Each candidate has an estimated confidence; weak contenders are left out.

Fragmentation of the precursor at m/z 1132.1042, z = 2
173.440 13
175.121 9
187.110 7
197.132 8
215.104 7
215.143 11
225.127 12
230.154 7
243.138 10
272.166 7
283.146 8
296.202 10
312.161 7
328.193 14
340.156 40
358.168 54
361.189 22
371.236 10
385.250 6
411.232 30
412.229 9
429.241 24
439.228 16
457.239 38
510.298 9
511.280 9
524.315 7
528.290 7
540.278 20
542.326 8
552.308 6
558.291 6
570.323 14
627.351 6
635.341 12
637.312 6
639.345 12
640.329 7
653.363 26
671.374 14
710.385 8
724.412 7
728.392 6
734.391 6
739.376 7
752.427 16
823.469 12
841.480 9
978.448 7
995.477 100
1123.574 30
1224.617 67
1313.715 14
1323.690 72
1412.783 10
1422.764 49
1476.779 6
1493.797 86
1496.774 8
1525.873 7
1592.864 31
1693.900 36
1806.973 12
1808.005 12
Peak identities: y1 at 175.12; internal-DV-CO at 187.11; internal-DV at 215.10; a2 at 215.14; b2-H2O at 225.13; internal-TK at 230.15; b2 at 243.14; internal-TVA at 272.17; internal-LDV at 328.19; b3-H2O at 340.16; b3 at 358.17; y3 at 361.19; internal-TVAV at 371.24; internal-LTVA at 385.25; a4 at 429.24; b4-H2O at 439.23; b4 at 457.24; a5 at 542.33; b5-H2O at 552.31; b5 at 570.32; y5 at 637.31; b6-H2O at 653.36; b6 at 671.37; b7-H2O at 752.43; b8-H2O at 823.47; b8 at 841.48; y8-NH3 at 978.45; y8 at 995.48; y9 at 1123.57; y10 at 1224.62; y11 at 1323.69; y12 at 1422.76; y13-NH3 at 1476.78; y13 at 1493.80; y14 at 1592.86; y15 at 1693.90
First choice: ELDVLTVAVVTKPFNFEGER - 99%
Mods: none
Formula: C103H163N25O32
Theoretical neutral mass: 2262.1896 Da
Precursor error: +1.9 ppm
Backbone bonds with an ion: 14 of 19
Source protein: Cell division protein FtsZ (ftsZ, D5RBA6)
Protein positions: 120-139
Neutral mass: 2262.194 Da
Order not shown by the fragments: E1-L2, P13-N15, F16-E17, G18-E19

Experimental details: The sample was prepared from Fusobacterium nucleatum subsp. nucleatum ATCC 23726. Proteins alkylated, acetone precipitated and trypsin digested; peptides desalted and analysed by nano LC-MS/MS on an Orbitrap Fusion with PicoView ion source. Experimental condition: strain: ATCC 23726. Protein digestion was performed with trypsin. Data were collected with HCD fragmentation on Orbitrap Fusion.